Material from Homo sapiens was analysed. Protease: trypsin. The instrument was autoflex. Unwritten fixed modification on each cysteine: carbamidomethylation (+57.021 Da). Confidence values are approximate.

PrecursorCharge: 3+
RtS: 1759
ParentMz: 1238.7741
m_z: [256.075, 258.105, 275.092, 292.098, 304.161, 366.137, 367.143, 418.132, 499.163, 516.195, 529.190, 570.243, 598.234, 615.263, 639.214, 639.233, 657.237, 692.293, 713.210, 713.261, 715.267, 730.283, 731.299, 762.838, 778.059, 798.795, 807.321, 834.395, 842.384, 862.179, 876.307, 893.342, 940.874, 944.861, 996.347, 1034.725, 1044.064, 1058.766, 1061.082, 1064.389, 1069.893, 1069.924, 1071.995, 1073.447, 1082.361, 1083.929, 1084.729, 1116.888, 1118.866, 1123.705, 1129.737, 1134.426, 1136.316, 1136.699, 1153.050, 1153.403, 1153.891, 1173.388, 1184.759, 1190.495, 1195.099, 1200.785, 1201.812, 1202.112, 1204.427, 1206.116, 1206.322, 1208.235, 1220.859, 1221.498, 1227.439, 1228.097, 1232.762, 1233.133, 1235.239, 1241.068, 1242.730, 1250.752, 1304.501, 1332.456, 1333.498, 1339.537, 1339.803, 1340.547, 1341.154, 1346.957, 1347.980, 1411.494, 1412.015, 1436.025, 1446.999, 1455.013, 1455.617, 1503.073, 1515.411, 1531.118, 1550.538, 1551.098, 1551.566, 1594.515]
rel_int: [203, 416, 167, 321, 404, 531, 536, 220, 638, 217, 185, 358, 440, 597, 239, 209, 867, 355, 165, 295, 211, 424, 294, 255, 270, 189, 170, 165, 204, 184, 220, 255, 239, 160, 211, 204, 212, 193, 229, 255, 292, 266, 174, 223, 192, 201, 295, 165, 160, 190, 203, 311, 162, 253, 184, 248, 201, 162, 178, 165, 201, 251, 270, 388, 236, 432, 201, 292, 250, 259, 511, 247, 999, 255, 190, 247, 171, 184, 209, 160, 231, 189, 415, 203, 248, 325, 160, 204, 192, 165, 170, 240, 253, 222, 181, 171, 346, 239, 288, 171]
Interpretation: QEEEVDYES[+79.9663]EEEEEREGEENDDEDMQEER, 95%
Molecular formula: C141H209N38O76PS; Theoretical neutral mass: 3713.3116 Da; Intensity explained: 31%; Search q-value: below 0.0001; Protein's organism: Homo sapiens; Measured neutral mass: 3713.300 Da; Residues whose order the peaks leave open: Q1-E2, S9-E11, R15-E18, E19-D21, D22-E23, M25-E27, E28-R29
Matched peaks: 258.105 is b2, 304.161 is y2, 499.163 is b4-NH3, 516.195 is b4, 598.234 is b5-NH3, 615.263 is b5, 692.293 is y5, 713.261 is b6-NH3, 730.283 is b6, 807.321 is y6, 876.307 is b7-NH3, 893.342 is b7, 940.874 is y15^2+, 1069.893 is y17^2+, 1134.426 is y18^2+, 1153.403 is b18^2+, 1206.116 is precursor-H3PO4^3+, 1232.762 is precursor-H2O^3+, 1332.456 is b21^2+, 1346.957 is y21^2+, 1411.494 is y22^2+, 1550.538 is y24^2+, 1551.098 is y25-H3PO4^2+